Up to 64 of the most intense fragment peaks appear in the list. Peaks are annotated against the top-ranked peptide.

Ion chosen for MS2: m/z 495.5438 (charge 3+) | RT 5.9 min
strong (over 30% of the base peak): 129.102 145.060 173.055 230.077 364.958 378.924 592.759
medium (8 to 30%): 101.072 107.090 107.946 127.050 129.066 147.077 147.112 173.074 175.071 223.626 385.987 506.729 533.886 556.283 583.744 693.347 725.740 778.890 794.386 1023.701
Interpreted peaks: y1 +K (147.112), y5 (556.283), y6 +H (693.347), y7 +T (794.386), y9^2+ +SM (506.729), y11^2+ +GD (592.759), b2 +DG (173.055), b3 +G (230.077), y1-H2O (129.102), a2 (145.060), internal GA (129.066), imm Q (101.072)
Putative peptide: DGGAGDSMTHHSGQK (confident, 99%)
Mods: none; Theoretical neutral mass: 1483.6110 Da; Mass error: -1.0 ppm; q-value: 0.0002

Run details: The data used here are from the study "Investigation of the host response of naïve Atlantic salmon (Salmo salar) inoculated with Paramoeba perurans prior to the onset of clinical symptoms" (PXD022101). The sample was obtained from Salmo salar. Recorded for this sample: material: blood serum. Proteins were subjected to digestion with trypsin. For these measurements the instrument was Q Exactive and fragmentation was done by HCD.